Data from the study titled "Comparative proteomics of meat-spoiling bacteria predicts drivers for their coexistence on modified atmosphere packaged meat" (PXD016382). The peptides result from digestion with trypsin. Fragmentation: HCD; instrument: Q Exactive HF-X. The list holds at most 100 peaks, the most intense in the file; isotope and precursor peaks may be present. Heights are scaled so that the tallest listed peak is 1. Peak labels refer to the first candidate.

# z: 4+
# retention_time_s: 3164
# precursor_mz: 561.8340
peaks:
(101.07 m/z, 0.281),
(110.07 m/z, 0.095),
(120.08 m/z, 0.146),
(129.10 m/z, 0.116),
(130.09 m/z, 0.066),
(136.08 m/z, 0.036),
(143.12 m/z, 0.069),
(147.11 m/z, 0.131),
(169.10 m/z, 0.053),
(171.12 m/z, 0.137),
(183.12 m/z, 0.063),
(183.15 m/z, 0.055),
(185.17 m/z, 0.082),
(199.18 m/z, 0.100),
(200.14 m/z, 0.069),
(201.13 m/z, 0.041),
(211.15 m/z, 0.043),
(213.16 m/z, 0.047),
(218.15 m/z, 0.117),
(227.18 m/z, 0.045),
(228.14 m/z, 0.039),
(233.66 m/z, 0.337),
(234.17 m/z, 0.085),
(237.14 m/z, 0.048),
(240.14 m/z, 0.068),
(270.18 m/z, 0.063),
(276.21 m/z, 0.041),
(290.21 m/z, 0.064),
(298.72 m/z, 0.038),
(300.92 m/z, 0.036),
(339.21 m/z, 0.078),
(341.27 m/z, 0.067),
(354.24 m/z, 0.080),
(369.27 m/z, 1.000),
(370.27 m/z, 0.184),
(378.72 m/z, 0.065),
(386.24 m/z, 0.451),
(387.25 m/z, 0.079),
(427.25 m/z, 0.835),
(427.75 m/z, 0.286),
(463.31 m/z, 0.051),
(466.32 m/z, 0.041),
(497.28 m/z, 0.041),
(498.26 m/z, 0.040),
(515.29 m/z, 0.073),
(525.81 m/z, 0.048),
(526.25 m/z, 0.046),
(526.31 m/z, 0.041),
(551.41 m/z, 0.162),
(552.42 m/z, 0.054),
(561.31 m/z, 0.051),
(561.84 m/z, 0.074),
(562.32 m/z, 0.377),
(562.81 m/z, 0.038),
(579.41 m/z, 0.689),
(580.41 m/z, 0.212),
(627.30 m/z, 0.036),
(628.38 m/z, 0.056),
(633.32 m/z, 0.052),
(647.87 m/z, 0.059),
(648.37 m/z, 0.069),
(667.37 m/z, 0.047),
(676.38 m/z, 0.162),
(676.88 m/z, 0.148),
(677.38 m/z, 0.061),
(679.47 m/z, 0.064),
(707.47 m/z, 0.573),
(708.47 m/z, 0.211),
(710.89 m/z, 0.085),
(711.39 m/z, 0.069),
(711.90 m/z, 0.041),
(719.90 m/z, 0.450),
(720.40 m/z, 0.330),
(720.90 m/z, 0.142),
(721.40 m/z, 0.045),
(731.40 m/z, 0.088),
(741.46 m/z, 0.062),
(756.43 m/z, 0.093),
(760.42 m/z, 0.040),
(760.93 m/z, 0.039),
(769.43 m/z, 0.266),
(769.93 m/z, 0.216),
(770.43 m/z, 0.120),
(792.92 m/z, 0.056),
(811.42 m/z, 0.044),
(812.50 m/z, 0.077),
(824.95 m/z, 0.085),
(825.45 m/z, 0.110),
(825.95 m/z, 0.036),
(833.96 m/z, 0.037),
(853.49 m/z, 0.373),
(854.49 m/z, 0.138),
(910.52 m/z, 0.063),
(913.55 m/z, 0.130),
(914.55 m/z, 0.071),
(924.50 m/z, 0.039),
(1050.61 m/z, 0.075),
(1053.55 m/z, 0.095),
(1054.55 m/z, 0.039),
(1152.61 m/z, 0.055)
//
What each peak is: Imm-Q = 101.07, Imm-H = 110.07, Imm-F = 120.08, y(1)-H2O+ = 129.10, y(1)-NH3+ = 130.09, y(1)+ = 147.11, int. PA = 169.10, int. IP-CO = 183.15, int. VI-CO = 185.17, int. LL-CO = 199.18, y(2)-H2O+ = 200.14, y(2)-NH3+ = 201.13, int. IP = 211.15, int. VI = 213.16, y(2)+ = 218.15, int. LL = 227.18, int. QV = 228.14, b(4)++ = 233.66, b(4)++ M+1 = 234.17, int. PAA = 240.14, b(5)++ = 290.21, int. PLQ = 339.21, a(3)+ = 341.27, b(6)++ = 354.24, b(3)+ = 369.27, b(3)+ M+1 = 370.27, y(4)+ = 386.24, y(4)+ M+1 = 387.25, b(4)+ = 466.32, y(5)-H2O+ = 497.28, y(5)-NH3+ = 498.26, y(5)+ = 515.29, y(10)++ = 525.81, a(5)+ = 551.41, a(5)+ M+1 = 552.42, prec++++ = 561.84, b(5)+ = 579.41, b(5)+ M+1 = 580.41, y(6)+ = 628.38, y(12)++ = 647.87, y(12)++ M+1 = 648.37, y(13)-H2O++ = 667.37, y(13)++ = 676.38, y(13)++ M+1 = 676.88, y(13)++ M+2 = 677.38, a(6)+ = 679.47, b(6)+ = 707.47, b(6)+ M+1 = 708.47, y(14)-H2O++ = 710.89, y(14)-H2O++ M+1 = 711.39, y(14)-H2O++ M+2 = 711.90, y(14)++ = 719.90, y(14)++ M+1 = 720.40, y(14)++ M+2 = 720.90, y(14)++ M+3 = 721.40, y(7)+ = 741.46, y(15)-H2O++ = 760.42, y(15)-H2O++ M+1 = 760.93, y(15)++ = 769.43, y(15)++ M+1 = 769.93, y(15)++ M+2 = 770.43, y(8)+ = 812.50, y(16)-NH3++ = 824.95, y(16)-NH3++ M+1 = 825.45, y(16)-NH3++ M+2 = 825.95, y(9)+ = 913.55, y(9)+ M+1 = 914.55, y(10)+ = 1050.61
Suggested sequence: RVIPLQVSGPFHTALLEPAAK 99%
Molecular formula: C104H170N28O27; Error: +12.4 ppm; Intensity explained: 73%; Backbone bonds with an ion: 16 of 20; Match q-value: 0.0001; Protein match: Malonyl CoA-acyl carrier protein transacylase (fabD, A0AAW9K019); Species: Carnobacterium maltaromaticum; Precursor neutral mass: 2243.307 Da; Residues the ladder does not order: R1-I3, P10-F11, P18-A19